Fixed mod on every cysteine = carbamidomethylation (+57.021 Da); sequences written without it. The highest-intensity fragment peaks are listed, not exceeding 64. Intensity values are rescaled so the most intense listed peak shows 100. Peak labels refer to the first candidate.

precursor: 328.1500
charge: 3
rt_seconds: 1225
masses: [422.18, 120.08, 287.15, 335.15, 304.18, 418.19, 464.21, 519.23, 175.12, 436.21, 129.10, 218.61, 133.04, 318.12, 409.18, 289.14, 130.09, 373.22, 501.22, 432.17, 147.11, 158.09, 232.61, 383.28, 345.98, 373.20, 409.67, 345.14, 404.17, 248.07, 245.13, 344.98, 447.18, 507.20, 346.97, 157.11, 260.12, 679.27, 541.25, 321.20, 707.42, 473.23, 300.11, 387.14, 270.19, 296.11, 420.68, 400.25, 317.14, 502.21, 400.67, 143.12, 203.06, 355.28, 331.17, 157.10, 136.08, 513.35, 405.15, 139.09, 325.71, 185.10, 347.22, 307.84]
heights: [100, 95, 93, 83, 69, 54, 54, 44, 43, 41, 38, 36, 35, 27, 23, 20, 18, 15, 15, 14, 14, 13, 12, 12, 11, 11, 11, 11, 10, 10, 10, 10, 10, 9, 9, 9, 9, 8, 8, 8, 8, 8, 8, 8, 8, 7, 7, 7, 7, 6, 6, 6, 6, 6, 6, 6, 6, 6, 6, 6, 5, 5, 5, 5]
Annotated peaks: immonium F at 120.08; immonium C(cam) at 133.04; y1-H2O+ at 157.11; y1-NH3+ at 158.09; y1+ at 175.12; b3++ at 232.61; int(SC) at 248.07; y4++ at 260.12; b2-NH3+ at 287.15; b2+ at 304.18; y2-H2O+ at 317.14; y2-NH3+ at 318.12; y2+ at 335.15; y3-H2O+ at 404.17; y3-NH3+ at 405.15; y6-H2O++ at 409.18; y6-NH3++ at 409.67; y6++ at 418.19; y3+ at 422.18; a3+ at 436.21; b3-NH3+ at 447.18; b3+ at 464.21; y4-H2O+ at 501.22; y4-NH3+ at 502.21; y4+ at 519.23; y5+ at 679.27
Assignment: FRCPSCR
Confidence: firm
Mods: only the fixed ones; Theoretical neutral mass: 981.4273 Da; Explained intensity: 70%; Bond coverage: 6 of 6; Neutral mass: 981.428 Da; Stretches of unproven order: none

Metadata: The biological material was derived from Homo sapiens. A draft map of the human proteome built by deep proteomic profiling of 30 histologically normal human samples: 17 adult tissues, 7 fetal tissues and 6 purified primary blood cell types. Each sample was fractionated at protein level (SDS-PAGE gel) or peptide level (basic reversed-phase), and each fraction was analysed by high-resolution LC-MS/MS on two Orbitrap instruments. Experimental condition: clinical group: histologically normal; time: fetal; material: heart; extract: basic reversed-phase peptide fractionation; method: basic reversed-phase fractionation, LTQ Orbitrap Elite; fraction: 07. The peptides come from proteins digested with trypsin. Ions fragmented via HCD.